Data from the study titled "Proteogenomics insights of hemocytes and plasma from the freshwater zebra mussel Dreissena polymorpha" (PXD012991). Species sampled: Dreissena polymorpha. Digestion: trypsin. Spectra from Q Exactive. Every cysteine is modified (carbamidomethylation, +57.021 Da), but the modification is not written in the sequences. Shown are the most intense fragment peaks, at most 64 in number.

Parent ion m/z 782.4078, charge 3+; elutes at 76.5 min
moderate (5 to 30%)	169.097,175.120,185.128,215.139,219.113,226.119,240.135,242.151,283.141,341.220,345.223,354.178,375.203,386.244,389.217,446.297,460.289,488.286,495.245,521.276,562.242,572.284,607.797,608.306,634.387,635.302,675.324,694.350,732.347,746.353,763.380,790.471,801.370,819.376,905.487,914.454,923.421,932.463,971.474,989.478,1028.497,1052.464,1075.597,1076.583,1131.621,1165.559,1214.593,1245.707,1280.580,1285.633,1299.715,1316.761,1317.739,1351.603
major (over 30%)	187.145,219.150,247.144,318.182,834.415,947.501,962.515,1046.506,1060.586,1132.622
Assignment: HGGFYLGSIGGPAAILAQNCITK (confidence 99%)
Elemental formula: C105H165N29O30S | Theoretical neutral mass: 2344.1998 Da | Error: +0.8 ppm | Share of listed intensity explained: 37% | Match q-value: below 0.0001 | Precursor neutral mass: 2344.202 Da
Fragment assignments: {"y_4": 521.276, "y_6": 763.380, "y_7": 834.415, "y_8": 947.501, "y_9": 1060.586, "y_10": 1131.621, "y_12": 1299.715, "b_5": 562.242, "b_6": 675.324, "b_7": 732.347, "b_8": 819.376, "b_9": 932.463, "b_10": 989.478, "b_10^2+": 495.245, "b_11": 1046.506, "b_12^2+": 572.284, "b_13": 1214.593, "b_13^2+": 607.797, "b_14": 1285.633, "y_6-NH3": 746.353, "b_8-H2O": 801.370, "b_9-H2O": 914.454, "b_10-H2O": 971.474, "b_11-H2O": 1028.497, "int. GPA": 226.119, "int. PAA": 240.135, "int. GGPA": 283.141}
Probably mixed in: VFALGIGDGVSTSLVK/2 at m/z 781.94, with b_2 247.144, b_3 318.182, y_4 446.297, b_5 488.286, y_8 790.471, y_10 962.515, y_11 1075.597, y_12 1132.622, y_13 1245.707